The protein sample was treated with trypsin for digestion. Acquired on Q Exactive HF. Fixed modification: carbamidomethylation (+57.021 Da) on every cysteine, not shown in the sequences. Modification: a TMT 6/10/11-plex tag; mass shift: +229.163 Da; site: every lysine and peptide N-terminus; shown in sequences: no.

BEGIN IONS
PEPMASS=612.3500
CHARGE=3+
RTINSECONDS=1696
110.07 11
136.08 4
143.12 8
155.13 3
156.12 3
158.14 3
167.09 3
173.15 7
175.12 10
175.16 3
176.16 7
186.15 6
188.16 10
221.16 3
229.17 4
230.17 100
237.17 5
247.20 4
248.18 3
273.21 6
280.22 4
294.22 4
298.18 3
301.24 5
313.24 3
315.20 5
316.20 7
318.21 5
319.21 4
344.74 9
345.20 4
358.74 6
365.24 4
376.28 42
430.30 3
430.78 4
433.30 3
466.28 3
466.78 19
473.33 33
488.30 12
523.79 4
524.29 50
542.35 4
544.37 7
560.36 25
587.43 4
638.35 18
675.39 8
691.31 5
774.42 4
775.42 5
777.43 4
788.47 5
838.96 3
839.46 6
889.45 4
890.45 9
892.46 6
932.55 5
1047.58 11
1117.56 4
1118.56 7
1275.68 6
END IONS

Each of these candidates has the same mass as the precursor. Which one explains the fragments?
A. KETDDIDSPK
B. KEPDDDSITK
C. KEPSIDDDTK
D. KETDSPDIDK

KETDDIDSPK, choice A.

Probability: 0.99
Interpreted peaks: cleaved tag = 230.17; y2^2 = 237.17; b1^2 = 294.22; b2^2 = 358.74; y1 = 376.28; b4^2 = 466.78; y2 = 473.33; b5^2 = 524.29; y3-18 = 542.35; y3 = 560.36; b1 = 587.43; b7^2 = 638.35; y4 = 675.39; y5 = 788.47; b4 = 932.55; b5 = 1047.58; b7 = 1275.68